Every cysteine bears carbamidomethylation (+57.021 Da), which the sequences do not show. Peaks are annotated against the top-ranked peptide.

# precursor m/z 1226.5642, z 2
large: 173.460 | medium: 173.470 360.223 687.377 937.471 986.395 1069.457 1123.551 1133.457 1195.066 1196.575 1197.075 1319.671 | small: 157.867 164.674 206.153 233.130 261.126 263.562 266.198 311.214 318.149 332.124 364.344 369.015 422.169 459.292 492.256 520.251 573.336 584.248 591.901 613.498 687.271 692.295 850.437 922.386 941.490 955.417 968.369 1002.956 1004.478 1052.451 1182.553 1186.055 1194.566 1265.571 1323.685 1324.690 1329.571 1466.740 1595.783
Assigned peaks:
- a2, 233.130
- b2, 261.126
- b3, 318.149
- y4, 360.223
- y5, 459.292
- b5-CH4SO, 520.251
- y6, 573.336
- b5, 584.248
- y7, 687.377
- b7-CH4SO, 692.295
- y8, 850.437
- b9-CH4SO, 922.386
- y9, 937.471
- b9-H2O, 968.369
- b9, 986.395
- b10-CH4SO, 1069.457
- y10, 1123.551
- b10, 1133.457
- precursor-CH4SO 2+, 1194.566
- precursor-CH4SO 2+ 13C, 1195.066
- b12-CH4SO, 1265.571
- y12, 1319.671
- b12, 1329.571
- y13, 1466.740
- y14, 1595.783
Candidate peptides:
  M[+15.9949]LGEHGDTEFPVWSYNNVGGVK | 0.98
Theoretical neutral mass: 2451.1165 Da; Mass error: -1.1 ppm; Intensity explained: 54%; Cleavages seen: 13 of 21; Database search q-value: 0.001; Measured neutral mass: 2451.114 Da

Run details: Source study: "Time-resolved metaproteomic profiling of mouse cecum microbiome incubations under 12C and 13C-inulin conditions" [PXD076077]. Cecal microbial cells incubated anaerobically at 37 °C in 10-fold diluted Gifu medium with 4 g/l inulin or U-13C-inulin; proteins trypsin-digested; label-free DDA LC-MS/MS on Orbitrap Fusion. The peptides result from digestion with trypsin. MS/MS on Orbitrap Fusion, fragmentation by HCD.